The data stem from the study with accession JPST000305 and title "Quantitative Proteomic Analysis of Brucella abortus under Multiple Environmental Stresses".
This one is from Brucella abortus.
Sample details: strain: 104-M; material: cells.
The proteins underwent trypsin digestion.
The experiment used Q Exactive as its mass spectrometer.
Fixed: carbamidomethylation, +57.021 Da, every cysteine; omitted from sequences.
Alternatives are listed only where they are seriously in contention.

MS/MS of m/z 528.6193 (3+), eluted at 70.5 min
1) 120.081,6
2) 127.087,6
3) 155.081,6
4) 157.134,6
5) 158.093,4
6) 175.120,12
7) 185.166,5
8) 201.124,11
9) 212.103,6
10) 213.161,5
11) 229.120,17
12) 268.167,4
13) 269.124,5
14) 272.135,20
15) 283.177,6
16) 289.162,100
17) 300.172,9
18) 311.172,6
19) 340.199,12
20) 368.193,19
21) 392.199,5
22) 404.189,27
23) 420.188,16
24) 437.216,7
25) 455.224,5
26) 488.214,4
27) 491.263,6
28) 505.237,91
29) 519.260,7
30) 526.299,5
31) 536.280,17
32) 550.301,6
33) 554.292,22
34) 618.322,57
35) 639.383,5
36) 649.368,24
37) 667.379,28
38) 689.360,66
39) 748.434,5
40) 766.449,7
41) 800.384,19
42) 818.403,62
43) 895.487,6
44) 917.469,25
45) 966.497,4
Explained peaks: 127.087 a2 | 155.081 b2 | 158.093 y1-NH3 | 175.120 y1 | 185.166 internal-VI-CO | 201.124 internal-VE-CO | 212.103 b3 | 213.161 internal-VI | 229.120 internal-VE | 269.124 b4 | 272.135 y2-NH3 | 289.162 y2 | 311.172 internal-PGGV | 340.199 a5 | 368.193 b5 | 404.189 y3 | 437.216 b6-H2O | 455.224 b6 | 488.214 y4-NH3 | 505.237 y4 | 526.299 a7 | 536.280 b7-H2O | 554.292 b7 | 618.322 y5 | 639.383 a8 | 649.368 b8-H2O | 667.379 b8 | 689.360 y6 | 748.434 b9-H2O | 766.449 b9 | 800.384 y7-H2O | 818.403 y7 | 895.487 b10 | 917.469 y8
Hits:
* GPGGVSVIVEALTDNR [99%]
Formula: C67H114N20O24; Theoretical neutral mass: 1582.8315 Da; Explained intensity: 91%; Bonds covered: 14 of 15; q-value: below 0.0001; Taxon: Brucella abortus; Neutral mass: 1582.836 Da; Order not shown by the fragments: G1-P2